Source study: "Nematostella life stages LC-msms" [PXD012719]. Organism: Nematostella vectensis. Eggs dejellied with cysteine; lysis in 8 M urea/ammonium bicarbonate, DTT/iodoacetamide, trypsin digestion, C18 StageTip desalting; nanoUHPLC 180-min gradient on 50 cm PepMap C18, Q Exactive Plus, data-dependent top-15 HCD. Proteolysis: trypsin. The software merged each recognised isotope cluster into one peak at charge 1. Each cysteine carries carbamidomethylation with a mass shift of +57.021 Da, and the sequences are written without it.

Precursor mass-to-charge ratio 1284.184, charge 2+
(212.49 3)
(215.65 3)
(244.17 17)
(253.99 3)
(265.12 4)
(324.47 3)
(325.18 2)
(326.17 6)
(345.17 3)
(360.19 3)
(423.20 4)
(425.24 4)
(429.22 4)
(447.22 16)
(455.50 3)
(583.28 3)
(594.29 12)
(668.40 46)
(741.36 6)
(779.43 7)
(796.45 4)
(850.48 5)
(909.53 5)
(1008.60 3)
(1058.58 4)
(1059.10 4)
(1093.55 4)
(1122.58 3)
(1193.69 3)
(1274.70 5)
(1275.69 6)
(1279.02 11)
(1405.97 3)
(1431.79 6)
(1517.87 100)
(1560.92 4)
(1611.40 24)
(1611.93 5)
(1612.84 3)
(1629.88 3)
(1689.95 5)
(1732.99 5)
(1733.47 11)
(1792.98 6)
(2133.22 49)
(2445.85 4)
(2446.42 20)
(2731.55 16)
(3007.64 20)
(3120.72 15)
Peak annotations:
ion	m/z
y2	244.17
int(TY)	265.12
int(PNI)	325.18
int(PLD)	326.17
int(FFQ)	423.20
int(PLDV)	425.24
b4-H2O	447.22
y6	668.40
y7-NH3	779.43
y7	796.45
y8	909.53
y9	1008.60
y11	1193.69
y14	1517.87
y16	1792.98
Suggested sequence: YSITYFFQPNINAVIQPLDVPK
Reliability: 90%
Also possible: none
Calculated mass: 2566.3472 Da | From protein: Fe2OG dioxygenase domain-containing protein (NEMVEDRAFT_v1g238327, A7RHL8) | Residues: 277-298 | Organism: Nematostella vectensis | Measured neutral mass: 2566.353 Da | Residues the ladder does not order: Y1-F6, F7-Q8, P9-I11, N12-A13, P17-V20, P21-K22